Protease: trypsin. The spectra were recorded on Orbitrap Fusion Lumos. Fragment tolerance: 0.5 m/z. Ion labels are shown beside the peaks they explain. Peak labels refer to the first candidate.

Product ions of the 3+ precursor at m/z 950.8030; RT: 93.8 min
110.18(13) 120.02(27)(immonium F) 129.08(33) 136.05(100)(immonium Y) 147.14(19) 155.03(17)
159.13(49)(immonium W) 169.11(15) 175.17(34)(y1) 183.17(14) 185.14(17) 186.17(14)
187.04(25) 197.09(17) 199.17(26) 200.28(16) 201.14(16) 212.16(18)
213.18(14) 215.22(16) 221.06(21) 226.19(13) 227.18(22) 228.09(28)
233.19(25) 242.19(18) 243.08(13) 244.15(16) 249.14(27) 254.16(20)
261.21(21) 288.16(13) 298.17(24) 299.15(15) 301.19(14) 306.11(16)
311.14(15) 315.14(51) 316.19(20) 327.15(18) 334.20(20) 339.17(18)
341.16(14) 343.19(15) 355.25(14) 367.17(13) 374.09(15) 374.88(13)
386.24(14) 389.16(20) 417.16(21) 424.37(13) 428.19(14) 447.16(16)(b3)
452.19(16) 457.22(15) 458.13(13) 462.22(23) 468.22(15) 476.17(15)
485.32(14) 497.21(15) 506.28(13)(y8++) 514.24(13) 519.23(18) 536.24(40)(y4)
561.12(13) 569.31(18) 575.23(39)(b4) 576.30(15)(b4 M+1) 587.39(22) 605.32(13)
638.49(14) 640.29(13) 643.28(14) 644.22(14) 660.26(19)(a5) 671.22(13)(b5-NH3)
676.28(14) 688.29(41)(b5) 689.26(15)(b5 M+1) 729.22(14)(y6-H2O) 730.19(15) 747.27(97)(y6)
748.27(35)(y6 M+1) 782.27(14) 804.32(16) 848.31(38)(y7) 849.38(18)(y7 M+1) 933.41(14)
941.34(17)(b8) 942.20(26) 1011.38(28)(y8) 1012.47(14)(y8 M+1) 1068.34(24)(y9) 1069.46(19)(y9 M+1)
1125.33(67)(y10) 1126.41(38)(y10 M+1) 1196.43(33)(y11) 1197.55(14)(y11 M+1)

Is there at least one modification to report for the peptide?
No modifications to list.

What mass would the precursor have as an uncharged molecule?
Result 2849.387 Da; calc: (m/z − 1.00728) × 3.

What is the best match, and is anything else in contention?
LFWQLPGVYSTAAGYAGGYTPNPTYR - secure, 99%

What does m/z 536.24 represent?
The ion y4 gives the peak at m/z 536.24; it corresponds to the last 4 residues (PTYR), charge 1+.

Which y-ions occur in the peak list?
y1, y4, y6, y7, y8, y9, y10 and y11.

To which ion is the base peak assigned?
At m/z 136.05: immonium Y, corresponding to the immonium ion of tyrosine.